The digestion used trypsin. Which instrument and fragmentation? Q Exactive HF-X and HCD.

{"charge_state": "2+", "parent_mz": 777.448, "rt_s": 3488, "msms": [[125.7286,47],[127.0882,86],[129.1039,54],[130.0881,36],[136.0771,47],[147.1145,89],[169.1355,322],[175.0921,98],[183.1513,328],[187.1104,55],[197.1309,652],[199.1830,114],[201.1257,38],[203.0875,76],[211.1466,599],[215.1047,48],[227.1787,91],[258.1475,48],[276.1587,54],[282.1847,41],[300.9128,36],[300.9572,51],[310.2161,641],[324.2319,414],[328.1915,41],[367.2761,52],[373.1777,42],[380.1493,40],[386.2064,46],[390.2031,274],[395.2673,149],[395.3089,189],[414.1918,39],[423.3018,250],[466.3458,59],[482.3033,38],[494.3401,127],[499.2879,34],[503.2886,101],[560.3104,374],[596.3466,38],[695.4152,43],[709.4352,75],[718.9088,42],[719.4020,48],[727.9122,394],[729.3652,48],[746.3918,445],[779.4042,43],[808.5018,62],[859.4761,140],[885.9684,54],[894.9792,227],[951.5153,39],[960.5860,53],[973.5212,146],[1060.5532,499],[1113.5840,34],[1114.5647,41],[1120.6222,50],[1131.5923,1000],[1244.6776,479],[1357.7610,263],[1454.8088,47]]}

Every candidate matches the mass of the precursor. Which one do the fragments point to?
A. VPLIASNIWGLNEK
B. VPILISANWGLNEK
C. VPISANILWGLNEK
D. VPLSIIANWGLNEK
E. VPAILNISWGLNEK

Choice A, VPLIASNIWGLNEK.

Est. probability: 99%
Matched peaks: {"y10": 1131.5923, "b2": 197.1309, "b3": 310.2161, "internal PL": 211.1466, "y9": 1060.5532, "y11": 1244.6776, "y6": 746.3918, "internal PLI": 324.2319, "y13^2+": 727.9122, "y5": 560.3104, "internal PL-CO": 183.1513, "a2": 169.1355, "y3": 390.2031, "y12": 1357.7610, "b4": 423.3018, "a4": 395.3089, "internal PLIA": 395.2673, "y8": 973.5212, "y7": 859.4761, "b5": 494.3401, "internal LI-CO": 199.1830, "y4": 503.2886, "internal LI": 227.1787, "y1": 147.1145, "b8": 808.5018, "a5": 466.3458, "y2": 276.1587, "y1-H2O": 129.1039, "y2-H2O": 258.1475, "y13-NH3^2+": 719.4020, "y6-NH3": 729.3652, "y13": 1454.8088, "internal IASN": 386.2064, "b7": 695.4152, "y13-H2O^2+": 718.9088, "y3-NH3": 373.1777, "y10-NH3": 1114.5647, "internal PLIASN": 596.3466, "internal PLIAS": 482.3033, "y1-NH3": 130.0881, "y10-H2O": 1113.5840}